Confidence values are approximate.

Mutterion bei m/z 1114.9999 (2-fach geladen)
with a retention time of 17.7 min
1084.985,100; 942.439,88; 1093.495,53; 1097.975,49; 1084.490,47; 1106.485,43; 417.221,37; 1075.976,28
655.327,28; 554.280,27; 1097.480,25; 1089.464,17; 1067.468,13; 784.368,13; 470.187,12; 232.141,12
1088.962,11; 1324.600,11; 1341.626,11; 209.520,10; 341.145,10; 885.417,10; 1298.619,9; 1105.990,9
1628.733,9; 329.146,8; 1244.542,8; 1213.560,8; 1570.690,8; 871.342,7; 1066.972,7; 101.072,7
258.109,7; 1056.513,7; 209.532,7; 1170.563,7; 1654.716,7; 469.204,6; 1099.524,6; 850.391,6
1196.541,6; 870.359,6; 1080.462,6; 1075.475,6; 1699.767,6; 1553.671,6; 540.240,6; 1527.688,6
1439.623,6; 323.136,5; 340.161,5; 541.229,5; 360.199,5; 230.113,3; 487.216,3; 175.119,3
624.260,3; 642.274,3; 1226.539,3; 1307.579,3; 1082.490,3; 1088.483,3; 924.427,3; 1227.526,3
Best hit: QTQEATNDQNR[+0.9840]GTETHGQGR, fairly high
Formula: C85H137N33O38; Matched intensity: 49%; Protein's organism: Homo sapiens; Order taken from the database: Q1-T2, Q3-E4, A5-T6, N7-D8
Fragment ions:
175.119  y(1)+
232.141  y(2)+
360.199  y(3)+
417.221  y(4)+
554.280  y(5)+
655.327  y(6)+
784.368  y(7)+
885.417  y(8)+
942.439  y(9)+
1099.524  y(10)+
1213.560  y(11)+
1341.626  y(12)+
1570.690  y(14)+
230.113  b(2)+
487.216  b(4)+
924.427  y(9)-H2O+
1082.490  y(10)-NH3+
1196.541  y(11)-NH3+
1324.600  y(12)-NH3+
1439.623  y(13)-NH3+
1553.671  y(14)-NH3+
1654.716  y(15)-NH3+
340.161  b(3)-H2O+
341.145  b(3)-NH3+
469.204  b(4)-H2O+
470.187  b(4)-NH3+
540.240  b(5)-H2O+
541.229  b(5)-NH3+
642.274  b(6)-NH3+
870.359  b(8)-H2O+
871.342  b(8)-NH3+
101.072  a(1)+
1105.990  precursor-H2O++
1106.485  precursor-NH3++
258.109  internal QE
329.146  internal QEA

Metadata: Sample origin: Homo sapiens. Experimental condition: material: stimulated saliva; extract: LysC and trypsin digest; method: nano-LC C18 reversed phase, Q Exactive HF, top12 DDA HCD. Protein digestion was performed with trypsin. Fragmentation by HCD.